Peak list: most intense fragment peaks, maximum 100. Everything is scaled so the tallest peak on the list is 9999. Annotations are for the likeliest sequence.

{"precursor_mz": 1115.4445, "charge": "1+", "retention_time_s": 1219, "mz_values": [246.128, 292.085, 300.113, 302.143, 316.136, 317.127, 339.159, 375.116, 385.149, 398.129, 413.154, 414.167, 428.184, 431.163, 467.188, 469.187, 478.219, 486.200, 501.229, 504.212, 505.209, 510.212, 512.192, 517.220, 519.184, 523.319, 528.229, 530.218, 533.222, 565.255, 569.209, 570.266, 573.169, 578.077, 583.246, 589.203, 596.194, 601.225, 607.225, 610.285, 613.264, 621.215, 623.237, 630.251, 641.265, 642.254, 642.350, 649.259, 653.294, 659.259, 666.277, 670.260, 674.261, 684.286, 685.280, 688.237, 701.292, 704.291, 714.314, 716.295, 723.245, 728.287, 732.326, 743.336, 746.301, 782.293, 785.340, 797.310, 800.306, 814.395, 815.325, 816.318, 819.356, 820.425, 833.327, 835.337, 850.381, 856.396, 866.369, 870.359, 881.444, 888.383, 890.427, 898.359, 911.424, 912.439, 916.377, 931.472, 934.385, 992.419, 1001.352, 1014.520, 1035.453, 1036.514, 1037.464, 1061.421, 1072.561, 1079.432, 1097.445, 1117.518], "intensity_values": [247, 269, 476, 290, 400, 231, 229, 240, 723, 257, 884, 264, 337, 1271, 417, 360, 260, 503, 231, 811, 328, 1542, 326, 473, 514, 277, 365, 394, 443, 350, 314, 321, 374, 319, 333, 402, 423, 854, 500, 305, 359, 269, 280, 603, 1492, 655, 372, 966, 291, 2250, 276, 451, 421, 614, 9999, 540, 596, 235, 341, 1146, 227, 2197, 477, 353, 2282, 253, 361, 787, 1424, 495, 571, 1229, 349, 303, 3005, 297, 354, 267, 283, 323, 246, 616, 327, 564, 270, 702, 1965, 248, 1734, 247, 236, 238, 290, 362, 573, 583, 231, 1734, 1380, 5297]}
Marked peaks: 685.280 y6, 800.306 y7, 316.136 b3, 431.163 b4, 528.229 b5, 659.259 b6, 746.301 b7, 833.327 b8, 934.385 b9, 782.293 y7-H2O, 510.212 b5-H2O, 641.265 b6-H2O, 728.287 b7-H2O, 815.325 b8-H2O, 916.377 b9-H2O, 1097.445 precursor-H2O, 300.113 internal SDP, 504.212 internal PMSST, 505.209 internal PMSST iso1
Possible identities:
- EVSDPMSSTY [0.99]
PTMs: none
Formula: C46H70N10O20S
Calculated mass: 1114.4489 Da
Bond coverage: 7 of 9
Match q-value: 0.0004
Taxon: Homo sapiens
Observed mass: 1114.437 Da
Order not fixed by the main ion series: E1-S3

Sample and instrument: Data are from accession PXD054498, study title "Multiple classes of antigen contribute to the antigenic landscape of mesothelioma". Source organism: Homo sapiens. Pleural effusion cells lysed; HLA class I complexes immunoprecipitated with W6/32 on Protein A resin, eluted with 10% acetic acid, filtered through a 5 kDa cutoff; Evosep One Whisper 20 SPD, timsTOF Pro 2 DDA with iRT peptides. Sample details: material: pleural effusion cells; clinical group: epithelioid malignant pleural mesothelioma; extract: HLA class I peptides (W6/32 immunoprecipitation). No protease was used to prepare these peptides. Spectra from Bruker Daltonics timsTOF series.